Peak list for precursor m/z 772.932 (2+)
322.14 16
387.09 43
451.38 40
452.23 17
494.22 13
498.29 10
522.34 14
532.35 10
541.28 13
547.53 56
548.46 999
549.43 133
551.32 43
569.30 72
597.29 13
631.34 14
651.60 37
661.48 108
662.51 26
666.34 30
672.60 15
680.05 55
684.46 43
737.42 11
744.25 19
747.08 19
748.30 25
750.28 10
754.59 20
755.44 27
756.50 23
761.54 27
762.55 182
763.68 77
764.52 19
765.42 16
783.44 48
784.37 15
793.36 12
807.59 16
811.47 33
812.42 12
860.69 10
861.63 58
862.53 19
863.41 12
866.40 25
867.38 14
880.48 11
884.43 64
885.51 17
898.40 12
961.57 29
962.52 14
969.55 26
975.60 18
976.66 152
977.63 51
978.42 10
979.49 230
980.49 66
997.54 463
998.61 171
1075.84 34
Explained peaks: 451.38 = y1 +K[TMTpro] | 548.46 = y2 +P | 661.48 = y3 +L | 762.55 = y4 +T | 861.63 = y5 +V | 976.66 = y6 +D | 1075.84 = y7 +V | 651.60 = y9^2 +PE | 680.05 = y10^2 +G | 569.30 = b6 | 684.46 = b7 +D | 783.44 = b8 +V | 884.43 = b9 +T | 997.54 = b10 +L | 551.32 = b6-18 | 666.34 = b7-18 | 866.40 = b9-18 | 979.49 = b10-18 | 755.44 = a8 | 969.55 = a10 | 549.43 = y2 iso1 | 662.51 = y3 iso1 | 763.68 = y4 iso1 | 784.37 = b8 iso1 | 862.53 = y5 iso1 | 867.38 = b9-18 iso1 | 885.51 = b9 iso1 | 977.63 = y6 iso1 | 980.49 = b10-18 iso1 | 998.61 = b10 iso1
Assignment: GEGPEVDVTLPK[TMTpro] (99%)
Molecular formula: C62[13C]7H114N14[15N]2O23 | Intensity explained: 84% | Bond coverage: 9 of 11 | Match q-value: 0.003 | Source protein: Neuroblast differentiation-associated protein AHNAK (AHNAK, Q09666) | Measured neutral mass: 1543.849 Da

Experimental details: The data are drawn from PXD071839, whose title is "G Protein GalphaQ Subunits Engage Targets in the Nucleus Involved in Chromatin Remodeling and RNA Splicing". Sampled organism(s): Homo sapiens. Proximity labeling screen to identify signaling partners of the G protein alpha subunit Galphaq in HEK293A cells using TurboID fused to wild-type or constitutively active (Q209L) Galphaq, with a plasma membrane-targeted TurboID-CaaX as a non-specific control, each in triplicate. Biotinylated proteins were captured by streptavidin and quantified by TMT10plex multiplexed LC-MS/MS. Recorded for this sample: strain: HEK293A; material: cells; extract: streptavidin pulldown of biotinylated proteins; multiplexed conditions: Galphaq(Q209L)-TurboID, Galphaq(wild type)-TurboID, TurboID-CaaX control. For digestion, trypsin was used. Instrument used: Orbitrap Fusion. Fragmentation used: CID. Expect fragment mass errors of up to 0.5 m/z.